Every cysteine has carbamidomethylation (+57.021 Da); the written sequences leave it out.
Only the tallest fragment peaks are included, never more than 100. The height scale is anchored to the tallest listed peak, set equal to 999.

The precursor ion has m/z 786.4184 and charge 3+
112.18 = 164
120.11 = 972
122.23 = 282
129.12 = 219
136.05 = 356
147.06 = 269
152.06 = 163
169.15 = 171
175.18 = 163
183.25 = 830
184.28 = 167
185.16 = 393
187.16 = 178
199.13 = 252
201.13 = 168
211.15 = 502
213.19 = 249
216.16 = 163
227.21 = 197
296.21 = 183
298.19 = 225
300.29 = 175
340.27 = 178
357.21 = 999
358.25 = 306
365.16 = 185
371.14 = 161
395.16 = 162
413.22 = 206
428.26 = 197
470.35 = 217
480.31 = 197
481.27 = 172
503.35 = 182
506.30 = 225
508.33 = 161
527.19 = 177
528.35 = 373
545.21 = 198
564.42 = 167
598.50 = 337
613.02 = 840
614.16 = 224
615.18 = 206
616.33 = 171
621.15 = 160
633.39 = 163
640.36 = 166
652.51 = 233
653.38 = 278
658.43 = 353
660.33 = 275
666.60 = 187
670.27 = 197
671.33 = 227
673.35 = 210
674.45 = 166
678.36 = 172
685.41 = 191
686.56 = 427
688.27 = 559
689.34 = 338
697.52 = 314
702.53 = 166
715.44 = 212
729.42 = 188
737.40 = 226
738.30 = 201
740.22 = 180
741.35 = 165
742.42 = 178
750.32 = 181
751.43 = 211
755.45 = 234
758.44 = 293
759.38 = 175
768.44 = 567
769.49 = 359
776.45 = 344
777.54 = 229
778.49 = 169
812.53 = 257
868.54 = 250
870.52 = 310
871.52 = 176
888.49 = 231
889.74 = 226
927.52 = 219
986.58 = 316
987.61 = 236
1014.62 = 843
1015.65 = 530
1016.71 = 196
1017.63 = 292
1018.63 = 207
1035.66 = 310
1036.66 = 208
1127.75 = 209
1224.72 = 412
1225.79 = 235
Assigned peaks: 120.11: Imm-F | 129.12: y1-H2O | 147.06: y1 | 185.16: a2 | 213.19: b2 | 300.29: b3 | 357.21: y3 | 358.25: y3 M+1 | 470.35: y4 | 480.31: b5-H3PO4 | 564.42: y11^2+ | 598.50: y6 | 613.02: y12^2+ | 686.56: y13^2+ | 697.52: y7 | 758.44: b7-H2O | 759.38: b7-H2O M+1 | 776.45: b7 | 812.53: y8 | 888.49: b9-H3PO4 | 927.52: y9 | 986.58: b9 | 987.61: b9 M+1 | 1014.62: y10 | 1015.65: y10 M+1 | 1035.66: b10-H3PO4 | 1036.66: b10-H3PO4 M+1 | 1127.75: y11 | 1224.72: y12 | 1225.79: y12 M+1
Interpretation: VIST(+79.97)PPTPIFPISDDVGAIPIK
Conf.: low
Alternatives: VISTPPT(+79.97)PIFPISDDVGAIPIK, low; VIS(+79.97)TPPTPIFPISDDVGAIPIK, very low
From protein: Receptor-type tyrosine-protein phosphatase zeta (PTPRZ1, P23471)
Protein positions: 1681-1702
Organism: Homo sapiens
Precursor neutral mass: 2356.233 Da

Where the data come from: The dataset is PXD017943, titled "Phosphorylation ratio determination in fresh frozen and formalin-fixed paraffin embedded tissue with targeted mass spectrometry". Taxon: Homo sapiens. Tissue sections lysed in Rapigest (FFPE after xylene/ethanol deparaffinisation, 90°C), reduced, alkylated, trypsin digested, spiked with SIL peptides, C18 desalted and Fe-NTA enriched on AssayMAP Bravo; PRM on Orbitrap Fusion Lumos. Sample details: material: formalin-fixed paraffin-embedded brain tissue; clinical group: normal brain. Instrument used: Orbitrap Fusion Lumos. Low-resolution MS/MS; allow 0.5 m/z on fragment masses.